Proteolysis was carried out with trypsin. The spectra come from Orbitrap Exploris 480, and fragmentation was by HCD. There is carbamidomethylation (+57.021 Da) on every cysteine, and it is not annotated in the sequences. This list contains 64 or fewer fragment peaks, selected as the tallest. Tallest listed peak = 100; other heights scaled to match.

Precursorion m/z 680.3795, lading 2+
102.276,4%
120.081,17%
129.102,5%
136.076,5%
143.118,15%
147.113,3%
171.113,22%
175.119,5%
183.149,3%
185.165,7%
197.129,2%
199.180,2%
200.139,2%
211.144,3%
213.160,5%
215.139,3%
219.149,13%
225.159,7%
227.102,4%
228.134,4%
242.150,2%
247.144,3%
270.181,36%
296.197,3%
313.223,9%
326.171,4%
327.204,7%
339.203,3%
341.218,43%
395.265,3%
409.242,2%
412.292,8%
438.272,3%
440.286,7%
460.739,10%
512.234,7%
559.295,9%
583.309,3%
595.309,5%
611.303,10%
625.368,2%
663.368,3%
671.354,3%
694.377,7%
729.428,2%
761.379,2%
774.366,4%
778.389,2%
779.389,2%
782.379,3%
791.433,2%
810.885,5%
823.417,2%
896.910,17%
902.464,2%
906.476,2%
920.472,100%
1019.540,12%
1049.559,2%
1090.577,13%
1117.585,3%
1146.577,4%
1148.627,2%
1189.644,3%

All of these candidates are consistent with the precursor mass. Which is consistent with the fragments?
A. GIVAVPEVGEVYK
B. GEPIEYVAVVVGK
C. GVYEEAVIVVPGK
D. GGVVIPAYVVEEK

Best fit: A
Matched b and y ion counts: 14 for A, 1 for B, 1 for C and 1 for D.

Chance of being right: 99%
Labelled peaks: y1-H2O 129.102, imm Y 136.076, a2 143.118, y1 147.113, b2 171.113, int. IV-CO 185.165, int. VP 197.129, int. IV 213.160, int. PE 227.102, b3 270.181, a4 313.223, int. VPE 326.171, b4 341.218, y3 409.242, a5 412.292, b5 440.286, y8++ 460.739, int. PEVGE 512.234, y5 595.309, int. PEVGEV 611.303, y6 694.377, y7 823.417, y8-H2O 902.464, y8 920.472, y9 1019.540, y10 1090.577, y11 1189.644